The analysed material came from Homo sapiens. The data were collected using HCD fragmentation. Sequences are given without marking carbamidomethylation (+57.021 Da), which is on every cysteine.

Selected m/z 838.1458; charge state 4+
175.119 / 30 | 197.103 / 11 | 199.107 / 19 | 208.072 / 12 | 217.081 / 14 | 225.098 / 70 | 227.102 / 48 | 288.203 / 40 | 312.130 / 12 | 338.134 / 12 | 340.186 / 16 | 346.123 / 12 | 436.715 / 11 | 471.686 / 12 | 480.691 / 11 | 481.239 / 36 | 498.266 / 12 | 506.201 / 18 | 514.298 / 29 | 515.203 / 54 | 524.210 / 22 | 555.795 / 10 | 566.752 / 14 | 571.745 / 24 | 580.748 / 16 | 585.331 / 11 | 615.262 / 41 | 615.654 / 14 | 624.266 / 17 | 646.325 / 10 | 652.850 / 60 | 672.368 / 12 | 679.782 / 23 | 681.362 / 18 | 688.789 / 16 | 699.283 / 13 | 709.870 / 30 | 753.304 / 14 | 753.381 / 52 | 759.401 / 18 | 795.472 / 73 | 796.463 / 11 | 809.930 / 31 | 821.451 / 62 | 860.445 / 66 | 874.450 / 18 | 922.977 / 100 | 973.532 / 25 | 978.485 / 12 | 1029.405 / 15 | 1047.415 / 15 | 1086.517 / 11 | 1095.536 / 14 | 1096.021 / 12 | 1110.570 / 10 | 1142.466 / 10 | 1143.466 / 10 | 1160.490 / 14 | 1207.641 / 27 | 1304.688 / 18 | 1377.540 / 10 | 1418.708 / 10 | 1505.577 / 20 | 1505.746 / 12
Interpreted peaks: 175.119 -> y1; 288.203 -> y2; 514.298 -> y4; 585.331 -> y5; 672.368 -> y6; 759.401 -> y7; 860.445 -> y8; 973.532 -> y9; 555.795 -> y10++; 1207.641 -> y11; 1304.688 -> y12; 652.850 -> y12++; 681.362 -> y13++; 709.870 -> y14++; 753.381 -> y15++; 809.930 -> y16++; 874.450 -> y17++; 922.977 -> y18++; 615.654 -> y18+++; 1095.536 -> y21++; 225.098 -> b2; 312.130 -> b3; 699.283 -> b6; 480.691 -> b9++; 1047.415 -> b10; 524.210 -> b10++; 1160.490 -> b11; 580.748 -> b11++; 624.266 -> b12++; 688.789 -> b13++; 753.304 -> b14++; 978.485 -> y19-H2O++; 1086.517 -> y21-H2O++; 471.686 -> b9-H2O++; 1029.405 -> b10-H2O; 515.203 -> b10-H2O++; 571.745 -> b11-H2O++; 615.262 -> b12-H2O++; 679.782 -> b13-H2O++; 197.103 -> a2; 199.107 -> internal EP-CO; 217.081 -> internal SE; 227.102 -> internal EP; 338.134 -> internal SYS; 340.186 -> internal PEL; 346.123 -> internal SEE
Top hit: SHSYSHSSSSLSEEPELSGGPPHITSSAPELR (confidence 0.99)
Modified residues: none
Molecular formula: C141H217N41O54
Intensity explained: 77%
Cleavages seen: 25 of 31
Protein: Extended synaptotagmin-1 (ESYT1, Q9BSJ8)
Location: 924-955
Species: Homo sapiens
Order taken from the database: S1-H2, Y4-H6, P29-E30